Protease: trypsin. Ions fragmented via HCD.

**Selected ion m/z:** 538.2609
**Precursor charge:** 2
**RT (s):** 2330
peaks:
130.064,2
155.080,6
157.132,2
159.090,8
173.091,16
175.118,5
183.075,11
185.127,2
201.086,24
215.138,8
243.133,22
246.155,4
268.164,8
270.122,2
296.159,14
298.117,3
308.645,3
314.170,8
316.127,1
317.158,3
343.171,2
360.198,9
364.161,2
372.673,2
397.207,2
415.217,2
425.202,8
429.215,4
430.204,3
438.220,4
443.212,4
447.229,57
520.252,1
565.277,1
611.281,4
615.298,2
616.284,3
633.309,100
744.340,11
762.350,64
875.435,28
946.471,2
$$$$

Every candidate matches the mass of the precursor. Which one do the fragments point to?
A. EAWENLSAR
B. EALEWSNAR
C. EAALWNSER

B, peptide EALEWSNAR.

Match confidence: 0.99
Explained peaks:
157.132 → AL-CO internal
159.090 → imm. W
173.091 → a2
175.118 → y1
183.075 → b2-H2O
185.127 → AL internal
201.086 → b2
215.138 → LE-CO internal
243.133 → LE internal
246.155 → y2
296.159 → b3-H2O
298.117 → EW-H2O internal
308.645 → y5-NH3(2+)
314.170 → b3
316.127 → EW internal
317.158 → y5(2+)
343.171 → y3-NH3
360.198 → y3
372.673 → y6-H2O(2+)
415.217 → a4
425.202 → b4-H2O
429.215 → y4-H2O
430.204 → y4-NH3
438.220 → y7(2+)
443.212 → b4
447.229 → y4
611.281 → b5-H2O
615.298 → y5-H2O
616.284 → y5-NH3
633.309 → y5
744.340 → y6-H2O
762.350 → y6
875.435 → y7
946.471 → y8